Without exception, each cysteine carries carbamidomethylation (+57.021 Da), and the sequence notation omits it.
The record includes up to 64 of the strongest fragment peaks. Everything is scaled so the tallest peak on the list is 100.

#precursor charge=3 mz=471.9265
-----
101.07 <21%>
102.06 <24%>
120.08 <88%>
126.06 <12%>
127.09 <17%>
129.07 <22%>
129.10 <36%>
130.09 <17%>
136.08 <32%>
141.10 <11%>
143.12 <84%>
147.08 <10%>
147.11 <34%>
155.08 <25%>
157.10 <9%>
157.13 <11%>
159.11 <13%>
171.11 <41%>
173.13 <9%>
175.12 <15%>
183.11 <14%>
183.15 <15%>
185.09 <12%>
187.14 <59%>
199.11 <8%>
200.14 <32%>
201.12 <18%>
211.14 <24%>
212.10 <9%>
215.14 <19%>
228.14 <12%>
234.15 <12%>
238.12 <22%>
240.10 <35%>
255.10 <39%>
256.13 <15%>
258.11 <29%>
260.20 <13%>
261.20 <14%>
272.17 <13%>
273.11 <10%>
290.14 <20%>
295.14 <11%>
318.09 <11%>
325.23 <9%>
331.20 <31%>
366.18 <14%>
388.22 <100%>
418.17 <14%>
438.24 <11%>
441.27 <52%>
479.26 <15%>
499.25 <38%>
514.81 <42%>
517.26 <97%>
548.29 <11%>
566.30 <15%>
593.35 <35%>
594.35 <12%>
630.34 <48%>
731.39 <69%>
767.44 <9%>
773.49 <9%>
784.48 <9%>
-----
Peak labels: 388.22 = y4; 517.26 = y5; 731.39 = y7; 630.34 = y6; 499.25 = y5-H2O; 129.10 = y1-H2O; 147.11 = y1; 331.20 = y3; 102.06 = immonium E; 238.12 = internal PGT-H2O; 129.07 = b2; 101.07 = a2; 130.09 = y1-NH3; 256.13 = internal PGT; 479.26 = b6-H2O; 566.30 = b7-H2O; 366.18 = b5-H2O; 234.15 = y2; 157.10 = y3-H2O++; 212.10 = internal GPG
Putative peptide: AGPGTLSVTIEGPSK 99%
Formula: C61H104N16O22
Mass error: +4.6 ppm
Residues the ladder does not order: A1-G2, P3-V8

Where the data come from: Species sampled: Homo sapiens. The digestion used trypsin. The experiment used HCD for fragmentation.